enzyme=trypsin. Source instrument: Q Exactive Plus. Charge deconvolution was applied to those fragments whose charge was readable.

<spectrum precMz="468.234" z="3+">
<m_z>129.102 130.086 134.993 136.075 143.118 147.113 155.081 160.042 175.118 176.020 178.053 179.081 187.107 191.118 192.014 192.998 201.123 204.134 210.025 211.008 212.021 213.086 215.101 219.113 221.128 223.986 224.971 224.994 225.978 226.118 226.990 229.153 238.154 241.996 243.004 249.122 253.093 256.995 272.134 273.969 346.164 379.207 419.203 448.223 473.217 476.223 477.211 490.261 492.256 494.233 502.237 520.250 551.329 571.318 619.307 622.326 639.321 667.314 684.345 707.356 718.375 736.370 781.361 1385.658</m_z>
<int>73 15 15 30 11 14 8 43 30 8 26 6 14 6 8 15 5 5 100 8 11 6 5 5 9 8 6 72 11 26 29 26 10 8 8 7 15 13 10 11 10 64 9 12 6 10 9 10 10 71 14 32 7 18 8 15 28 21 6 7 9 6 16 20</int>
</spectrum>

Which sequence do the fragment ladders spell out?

Precursor at m/z 468.234 and 3+, hence neutral mass 1401.680 Da.

Start at 19.018 (water plus a proton) and follow the y series from the C-terminus:
y1 175.118: +156.100 = R
y3 379.207: +204.089 = possibly F + G
y4 494.233: +115.026 = D
y5 622.326: +128.093 = K
y6 736.370: +114.044 = N
Intact peptide (MH+) less the final y ion: 666.32 = a stretch of undetermined residues

b ions read from the N-terminal end; the starting point is a proton (1.007):
b2 272.134: +271.127 = possibly D + R
b3 419.203: +147.069 = F
b4 520.250: +101.047 = T
b5 667.314: +147.064 = F
b6 781.361: +114.047 = N

Result: [271.127]FTFNKD[204.089]R, incomplete where a mass is shown.

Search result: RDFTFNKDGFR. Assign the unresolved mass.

The gap of 271.127 is RD, calculated 271.128.
The gap of 204.089 is GF, calculated 204.090.
Total: 1401.679 Da calculated, 1401.680 Da from the precursor.

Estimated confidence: 99%
Peak labels:
y1 175.118
y3 379.207
y4 494.233
y5 622.326
y6 736.370
b2 272.134
b3 419.203
b4 520.250
b5 667.314
b6 781.361
y4-H2O 476.223
y4-NH3 477.211
b4-H2O 502.237
a4 492.256
a5 639.321